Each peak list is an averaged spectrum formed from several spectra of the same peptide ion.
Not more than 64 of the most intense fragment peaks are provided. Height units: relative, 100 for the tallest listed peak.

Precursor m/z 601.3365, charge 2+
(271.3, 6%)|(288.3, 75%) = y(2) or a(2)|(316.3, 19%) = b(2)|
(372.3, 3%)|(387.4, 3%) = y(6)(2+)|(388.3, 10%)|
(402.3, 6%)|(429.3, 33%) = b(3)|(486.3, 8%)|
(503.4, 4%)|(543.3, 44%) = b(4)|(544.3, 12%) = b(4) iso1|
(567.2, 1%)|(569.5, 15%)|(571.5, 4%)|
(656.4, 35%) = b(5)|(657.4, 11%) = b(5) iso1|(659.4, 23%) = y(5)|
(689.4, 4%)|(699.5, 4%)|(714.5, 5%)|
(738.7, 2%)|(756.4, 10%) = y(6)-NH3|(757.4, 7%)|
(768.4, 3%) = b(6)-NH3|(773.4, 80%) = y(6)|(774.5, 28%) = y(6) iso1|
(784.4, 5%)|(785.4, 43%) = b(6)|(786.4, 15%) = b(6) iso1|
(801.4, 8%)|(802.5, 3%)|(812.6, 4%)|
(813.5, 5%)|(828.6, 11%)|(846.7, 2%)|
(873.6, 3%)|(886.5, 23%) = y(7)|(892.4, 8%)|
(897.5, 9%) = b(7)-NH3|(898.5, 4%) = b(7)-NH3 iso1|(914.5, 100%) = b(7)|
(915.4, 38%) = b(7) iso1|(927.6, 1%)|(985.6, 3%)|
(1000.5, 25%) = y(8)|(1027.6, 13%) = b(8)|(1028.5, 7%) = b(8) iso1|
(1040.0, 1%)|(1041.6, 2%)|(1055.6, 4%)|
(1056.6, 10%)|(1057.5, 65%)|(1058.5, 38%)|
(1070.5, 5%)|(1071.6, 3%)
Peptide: [+144.1021]-GNINIEELR (prob. 99%)
Formula: C48[13C]3H88N15[15N]O17
Explained intensity: 71%
Backbone bonds with an ion: 8 of 8
Protein: Glycine dehydrogenase (decarboxylating) 2, mitochondrial (GLDP2, O80988)
Protein's organism: Arabidopsis thaliana

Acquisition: The origin of the sample is Arabidopsis thaliana. Dissociation method: CID. MS2 resolution: low (0.5 m/z tolerance).